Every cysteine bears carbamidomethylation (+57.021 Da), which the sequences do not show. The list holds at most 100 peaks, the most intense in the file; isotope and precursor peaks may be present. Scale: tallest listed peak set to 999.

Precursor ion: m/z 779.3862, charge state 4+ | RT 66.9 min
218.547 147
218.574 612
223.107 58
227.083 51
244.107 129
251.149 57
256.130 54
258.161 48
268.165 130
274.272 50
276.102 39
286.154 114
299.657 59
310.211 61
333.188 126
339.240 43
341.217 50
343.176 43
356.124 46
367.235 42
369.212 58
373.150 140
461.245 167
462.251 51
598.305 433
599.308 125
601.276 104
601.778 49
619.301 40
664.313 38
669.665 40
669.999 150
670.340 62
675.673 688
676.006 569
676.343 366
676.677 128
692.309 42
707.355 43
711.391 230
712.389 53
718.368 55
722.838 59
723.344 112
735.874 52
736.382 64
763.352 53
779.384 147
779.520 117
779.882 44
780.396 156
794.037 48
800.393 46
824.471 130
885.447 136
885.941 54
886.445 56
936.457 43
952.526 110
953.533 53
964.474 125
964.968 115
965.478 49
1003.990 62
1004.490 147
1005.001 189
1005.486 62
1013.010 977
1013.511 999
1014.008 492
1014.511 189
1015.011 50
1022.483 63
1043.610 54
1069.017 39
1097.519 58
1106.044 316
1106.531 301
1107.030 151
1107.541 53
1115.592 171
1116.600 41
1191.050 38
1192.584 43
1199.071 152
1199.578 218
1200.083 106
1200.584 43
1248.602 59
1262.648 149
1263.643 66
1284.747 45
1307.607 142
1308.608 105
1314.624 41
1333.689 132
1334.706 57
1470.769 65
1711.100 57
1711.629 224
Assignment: YSTGPIVWGEPGTNGQHAFYQLIHQGTR
How sure: 99%
Close rivals: -
Chemical formula: C141H204N40O41
Calculated mass: 3113.5108 Da
Share of listed intensity explained: 72%
Bonds covered: 16 of 27
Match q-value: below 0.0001
Species: Drosophila melanogaster
Neutral mass: 3113.516 Da
Peaks accounted for: y(18)²⁺ isotope = 1013.511, y(18)²⁺ = 1013.010, y(18)³⁺ = 675.673, y(18)³⁺ isotope = 676.006, y(18)²⁺ 2nd isotope = 1014.008, y(5) = 598.305, y(18)³⁺ 2nd isotope = 676.343, y(20)²⁺ = 1106.044, y(6) = 711.391, y(21)²⁺ isotope = 1199.578, y(18)²⁺ 3rd isotope = 1014.511, y(18)-NH3²⁺ isotope = 1005.001, y(9) = 1115.592, y(4) = 461.245, y(21)²⁺ = 1199.071, y(10) = 1262.648, y(18)-NH3²⁺ = 1004.490, parent⁴⁺ = 779.384, int WGE = 373.150, y(15)²⁺ = 885.447, y(11) = 1333.689, int GPI = 268.165, y(7) = 824.471, int WG = 244.107, y(18)³⁺ 3rd isotope = 676.677, y(3) = 333.188, y(17)²⁺ = 964.474, y(5) isotope = 599.308, y(17)²⁺ isotope = 964.968, int VW = 286.154, y(8) = 952.526, y(21)²⁺ 2nd isotope = 1200.083, y(10) isotope = 1263.643, y(12) = 1470.769, y(12)²⁺ isotope = 736.382, y(18)-H2O²⁺ = 1003.990, int PIV = 310.211, y(22)²⁺ = 1248.602, y(5)²⁺ = 299.657, a(2) = 223.107, y(20)-NH3²⁺ = 1097.519, int TGPI = 369.212, int IH = 251.149, y(15)²⁺ 2nd isotope = 886.445, b(7) = 718.368, int TGP = 256.130, y(15)²⁺ isotope = 885.941, y(6) isotope = 712.389, y(8) isotope = 953.533, y(12)²⁺ = 735.874, y(4) isotope = 462.251, y(17)²⁺ 2nd isotope = 965.478, int VW-CO = 258.161, int VWG = 343.176, y(21)²⁺ 3rd isotope = 1200.584, int GPIV = 367.235, y(9) isotope = 1116.600, b(6) = 619.301, y(19)-NH3²⁺ = 1069.017

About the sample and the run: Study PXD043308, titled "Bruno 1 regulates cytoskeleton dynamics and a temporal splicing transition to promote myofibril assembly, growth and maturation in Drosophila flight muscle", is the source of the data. Sample from Drosophila melanogaster. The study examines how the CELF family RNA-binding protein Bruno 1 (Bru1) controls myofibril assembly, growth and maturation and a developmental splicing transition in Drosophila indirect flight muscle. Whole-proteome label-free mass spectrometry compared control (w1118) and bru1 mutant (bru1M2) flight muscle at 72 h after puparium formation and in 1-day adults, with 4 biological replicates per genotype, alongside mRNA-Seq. Sample conditions: material: flight muscle. Peptides were produced with trypsin as the protease. Mass spectrometer: Q Exactive HF. Fragmentation method: HCD.